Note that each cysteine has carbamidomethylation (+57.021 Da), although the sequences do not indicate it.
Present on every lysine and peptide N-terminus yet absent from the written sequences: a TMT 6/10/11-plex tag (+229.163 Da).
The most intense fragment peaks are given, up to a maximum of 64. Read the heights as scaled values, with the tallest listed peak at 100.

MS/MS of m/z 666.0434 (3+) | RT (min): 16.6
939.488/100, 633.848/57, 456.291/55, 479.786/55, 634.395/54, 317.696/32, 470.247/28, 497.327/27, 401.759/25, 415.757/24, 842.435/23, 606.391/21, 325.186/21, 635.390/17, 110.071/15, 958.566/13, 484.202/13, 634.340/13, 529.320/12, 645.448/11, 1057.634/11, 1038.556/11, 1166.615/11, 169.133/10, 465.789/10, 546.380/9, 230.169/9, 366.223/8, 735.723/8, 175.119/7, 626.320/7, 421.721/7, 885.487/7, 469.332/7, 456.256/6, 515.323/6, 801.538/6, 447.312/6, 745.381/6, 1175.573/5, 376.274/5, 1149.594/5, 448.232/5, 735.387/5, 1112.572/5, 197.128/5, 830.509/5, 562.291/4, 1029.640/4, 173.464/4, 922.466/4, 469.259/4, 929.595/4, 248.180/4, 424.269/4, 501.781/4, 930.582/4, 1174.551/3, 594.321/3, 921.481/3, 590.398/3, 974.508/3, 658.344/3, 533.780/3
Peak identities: 175.12 is y1 +R, 456.29 is y4 +PIA, 658.34 is y6 +SD, 745.38 is y7 +S, 842.44 is y8 +P, 421.72 is y8(2+), 939.49 is y9 +P, 470.25 is y9(2+), 1038.56 is y10 +V, 1166.62 is y11 +Q, 497.33 is b3 +GPL, 317.70 is b4(2+) +H, 366.22 is b5(2+) +P, 830.51 is b6 +V, 415.76 is b6(2+), 958.57 is b7 +Q, 479.79 is b7(2+), 1057.63 is b8 +V, 529.32 is b8(2+), 921.48 is y9-H2O, 922.47 is y9-NH3, 1149.59 is y11-NH3, 469.33 is a3, 1029.64 is a8, 169.13 is int PV-CO, 197.13 is int PV, 325.19 is int PVQ, 484.20 is int PPSSD, 110.07 is immonium H, 230.17 is intact tag
Peptide call: GPLHPVQVPPSSDPIAR (high, 99%)
Mass error: -1.0 ppm; Backbone bonds with an ion: 11 of 16; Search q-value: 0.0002; Order not shown by the fragments: G1-L3, S12-D13, P14-A16

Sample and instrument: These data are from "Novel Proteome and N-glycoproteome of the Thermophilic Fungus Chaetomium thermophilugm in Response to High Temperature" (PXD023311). The sample derives from Thermochaetoides thermophila. Sample details: strain: CGMCC 3.17990; material: mycelium; medium: CCM medium; time: 3 days growth; temperature: 30, 50 and 55 °C mixed in one TMT set; fraction: 10. Proteolysis was carried out with trypsin. The fragmentation method was HCD, and the measurements were made on Q Exactive Plus.